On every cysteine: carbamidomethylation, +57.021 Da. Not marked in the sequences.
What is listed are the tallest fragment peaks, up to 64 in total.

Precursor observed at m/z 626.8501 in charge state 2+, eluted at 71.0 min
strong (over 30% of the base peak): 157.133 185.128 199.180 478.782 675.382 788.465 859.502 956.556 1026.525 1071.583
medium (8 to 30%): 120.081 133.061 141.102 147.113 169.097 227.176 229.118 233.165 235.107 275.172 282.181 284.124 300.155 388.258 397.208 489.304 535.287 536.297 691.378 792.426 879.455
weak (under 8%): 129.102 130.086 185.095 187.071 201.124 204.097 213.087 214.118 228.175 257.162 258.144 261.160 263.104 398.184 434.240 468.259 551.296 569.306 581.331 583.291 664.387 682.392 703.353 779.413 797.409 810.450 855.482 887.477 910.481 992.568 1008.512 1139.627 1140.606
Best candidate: ILFSTGVTTWK 99%
Modifications: none | Precursor mass error: -0.5 ppm | Bonds covered: 7 of 10 | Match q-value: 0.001 | From protein: Inter-alpha-trypsin inhibitor heavy chain H3 (Itih3, Q63416) | Position in protein: 323-333 | Precursor neutral mass: 1251.686 Da | Peptide ends: one end was not made by the enzyme
Annotation:
147.113: y1
434.240: y3
535.287: y4
691.378: y6
792.426: y7
879.455: y8
1026.525: y9
227.176: b2
129.102: y1-H2O
130.086: y1-NH3
1008.512: y9-H2O
199.180: a2
258.144: TGV internal
120.081: immonium F

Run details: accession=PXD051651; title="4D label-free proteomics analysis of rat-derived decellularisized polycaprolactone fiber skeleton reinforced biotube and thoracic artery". The origin of the sample is Rattus norvegicus. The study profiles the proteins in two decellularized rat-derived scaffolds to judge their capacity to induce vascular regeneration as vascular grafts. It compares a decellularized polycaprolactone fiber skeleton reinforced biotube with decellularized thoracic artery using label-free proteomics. Proteolytic enzyme: trypsin. Run on Orbitrap Fusion, fragmented with HCD.